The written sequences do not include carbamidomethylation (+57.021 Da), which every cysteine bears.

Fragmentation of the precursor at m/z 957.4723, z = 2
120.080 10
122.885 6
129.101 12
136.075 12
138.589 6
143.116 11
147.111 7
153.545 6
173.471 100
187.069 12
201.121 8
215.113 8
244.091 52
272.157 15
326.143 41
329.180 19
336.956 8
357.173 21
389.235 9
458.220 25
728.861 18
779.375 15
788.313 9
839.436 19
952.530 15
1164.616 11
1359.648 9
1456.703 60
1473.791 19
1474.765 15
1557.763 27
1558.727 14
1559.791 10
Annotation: 147.111 y1, 389.235 y3, 839.436 y7, 952.530 y8, 1359.648 y11, 1456.703 y12, 728.861 y12(2+), 1557.763 y13, 779.375 y13(2+), 187.069 b2, 244.091 b3, 357.173 b4, 458.220 b5, 129.101 y1-H2O, 329.180 a4, 201.121 internal LS, 272.157 internal GIT, 136.075 imm Y
Candidates:
  DAGITPDEYLSSLYLEK, probability 99%
PTMs: none; Formula: C86H132N18O31; Mass error: -0.3 ppm; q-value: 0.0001

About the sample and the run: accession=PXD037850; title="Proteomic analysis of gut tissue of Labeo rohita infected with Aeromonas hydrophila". Biological source: Labeo rohita. SDS lysis, FASP trypsin digestion, C18 tip cleanup; 1 ug peptides on Easy-nLC 1200 with Orbitrap Fusion, 120 min gradient, DDA, label-free quantification. Sample conditions: material: intestine tissue; treatment: vehicle (PBS injection); time: 48 hours post infection. enzyme=trypsin. These are HCD spectra acquired on Orbitrap Fusion.